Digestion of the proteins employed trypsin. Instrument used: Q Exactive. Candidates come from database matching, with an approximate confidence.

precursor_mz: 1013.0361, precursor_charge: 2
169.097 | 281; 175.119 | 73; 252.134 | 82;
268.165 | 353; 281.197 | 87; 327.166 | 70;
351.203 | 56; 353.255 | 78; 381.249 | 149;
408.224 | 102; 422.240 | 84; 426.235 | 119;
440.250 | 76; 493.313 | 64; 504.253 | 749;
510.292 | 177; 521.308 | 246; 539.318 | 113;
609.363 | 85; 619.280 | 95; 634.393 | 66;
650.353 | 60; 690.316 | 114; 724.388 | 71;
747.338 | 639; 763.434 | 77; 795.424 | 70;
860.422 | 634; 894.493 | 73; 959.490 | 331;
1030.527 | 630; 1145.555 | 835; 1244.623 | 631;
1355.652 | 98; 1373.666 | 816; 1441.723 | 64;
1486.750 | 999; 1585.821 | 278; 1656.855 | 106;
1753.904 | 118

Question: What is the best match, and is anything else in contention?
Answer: {"IGTPAVLEVDAVIGADGANSR": 0.99}

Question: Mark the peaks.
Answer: 1486.750 y15+, 1145.555 y12+, 1373.666 y14+, 504.253 y5+, 747.338 y8+, 860.422 y9+, 1244.623 y13+, 1030.527 y11+, 268.165 internal PAV, 959.490 y10+, 169.097 internal PA, 1585.821 y16+, 521.308 b6-H2O+, 510.292 internal PAVLE, 381.249 internal PAVL, 1753.904 y18+, 690.316 y7+, 539.318 b6+, 1656.855 y17+, 1355.652 y14-H2O+, 619.280 y6+, 609.363 internal PAVLEV, 422.240 b5-H2O+, 763.434 b8-H2O+, 440.250 b5+, 175.119 y1+, 327.166 internal GTPA, 634.393 b7-H2O+, 351.203 b4-H2O+

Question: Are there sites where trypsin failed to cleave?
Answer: None.

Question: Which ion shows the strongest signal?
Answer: The ion y15+ accounts for m/z 1486.750: the last 15 residues (LEVDAVIGADGANSR), charge 1+.

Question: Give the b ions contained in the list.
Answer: b5 and b6.

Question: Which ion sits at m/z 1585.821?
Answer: The peak at m/z 1585.821 comes from y16+, that is, the last 16 residues (VLEVDAVIGADGANSR), charge 1+.